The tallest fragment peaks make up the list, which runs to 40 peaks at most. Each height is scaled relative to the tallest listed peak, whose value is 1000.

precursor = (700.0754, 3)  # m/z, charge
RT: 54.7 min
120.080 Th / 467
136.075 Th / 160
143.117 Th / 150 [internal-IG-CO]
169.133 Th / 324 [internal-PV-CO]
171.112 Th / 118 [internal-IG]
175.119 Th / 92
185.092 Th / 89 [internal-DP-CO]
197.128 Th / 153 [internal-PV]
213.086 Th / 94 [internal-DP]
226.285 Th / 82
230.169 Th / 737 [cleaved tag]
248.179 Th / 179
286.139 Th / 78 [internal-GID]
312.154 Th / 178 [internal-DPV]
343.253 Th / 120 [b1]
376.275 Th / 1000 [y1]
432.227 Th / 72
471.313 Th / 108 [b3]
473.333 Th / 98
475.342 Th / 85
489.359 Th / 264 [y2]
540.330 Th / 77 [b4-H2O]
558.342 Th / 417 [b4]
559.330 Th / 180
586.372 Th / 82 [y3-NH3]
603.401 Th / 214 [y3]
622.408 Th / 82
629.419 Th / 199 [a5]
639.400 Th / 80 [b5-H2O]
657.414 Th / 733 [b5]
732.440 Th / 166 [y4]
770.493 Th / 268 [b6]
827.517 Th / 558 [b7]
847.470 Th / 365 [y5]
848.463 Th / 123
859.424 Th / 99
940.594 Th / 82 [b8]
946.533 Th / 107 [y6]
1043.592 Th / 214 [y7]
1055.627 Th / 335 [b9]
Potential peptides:
1. [+229.1629]-LGASVIGIDPVDENIK[+229.1629] | very high, 99%
PTMs: a TMT 6/10/11-plex tag on the N-terminus and a TMT 6/10/11-plex tag on K16
Calculated mass: 2097.2087 Da
Cleavages seen: 14 of 15
From protein: Ubiquinone biosynthesis O-methyltransferase, mitochondrial (COQ3, Q9NZJ6)
Protein positions: 167-182
Protein's organism: Homo sapiens
Observed mass: 2097.204 Da

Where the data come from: The specimen is from Homo sapiens. Recorded for this sample: strain: SaOS-2; material: osteosarcoma cells; tmt mix: MST4 overexpression and empty vector control, three replicates each. Digestion protease: trypsin. The measurements used Orbitrap Fusion as the mass spectrometer and HCD for fragmentation.